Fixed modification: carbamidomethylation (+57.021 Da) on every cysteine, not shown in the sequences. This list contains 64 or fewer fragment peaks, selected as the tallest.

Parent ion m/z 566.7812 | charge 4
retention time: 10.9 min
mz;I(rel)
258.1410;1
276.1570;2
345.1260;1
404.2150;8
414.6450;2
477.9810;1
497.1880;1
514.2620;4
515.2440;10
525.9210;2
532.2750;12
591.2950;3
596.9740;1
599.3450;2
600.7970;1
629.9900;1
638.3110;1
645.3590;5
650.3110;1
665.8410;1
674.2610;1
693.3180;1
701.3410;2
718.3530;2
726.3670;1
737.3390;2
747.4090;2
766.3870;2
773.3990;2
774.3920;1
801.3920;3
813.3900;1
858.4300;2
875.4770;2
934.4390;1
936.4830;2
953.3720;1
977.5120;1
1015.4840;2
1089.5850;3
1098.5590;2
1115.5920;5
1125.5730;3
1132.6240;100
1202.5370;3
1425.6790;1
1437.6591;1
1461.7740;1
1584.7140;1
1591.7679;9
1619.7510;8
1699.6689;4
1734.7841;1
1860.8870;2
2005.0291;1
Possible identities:
  CTTNKLSEKHEGSFIQGAEK (fairly confident, 90%)
Modified residues: only the fixed ones; Precursor mass error: +2.4 ppm; Intensity explained: 26%; Bonds covered: 8 of 19; Taxon: Homo sapiens; Precursor neutral mass: 2263.096 Da; Order not shown by the fragments: C1-L6, S7-E8, K9-E11, S13-F14, G17-A18, E19-K20
Interpreted peaks:
532.28 → y5
515.24 → y5-NH3
404.22 → y4
1619.75 → b14
645.36 → y6
514.26 → y5-H2O
591.30 → b10-H2O++
718.35 → b6
936.48 → y9
701.34 → b6-NH3
276.16 → y2
1860.89 → b16
345.13 → b3-H2O
258.14 → y2-H2O
934.44 → b8
693.32 → b12++
665.84 → y12++

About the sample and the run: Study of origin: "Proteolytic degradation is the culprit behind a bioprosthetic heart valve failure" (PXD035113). The material is from Homo sapiens. The study asks which factors drive structural valve deterioration of bioprosthetic heart valves fixed with ethylene glycol diglycidyl ether (EGDE) instead of glutaraldehyde. Proteomes of EGDE-treated bioprosthetic valves explanted because of structural valve deterioration were compared with native aortic valves excised for calcific aortic valve disease. Enzymatic digestion was performed using trypsin. These spectra were measured on maXis.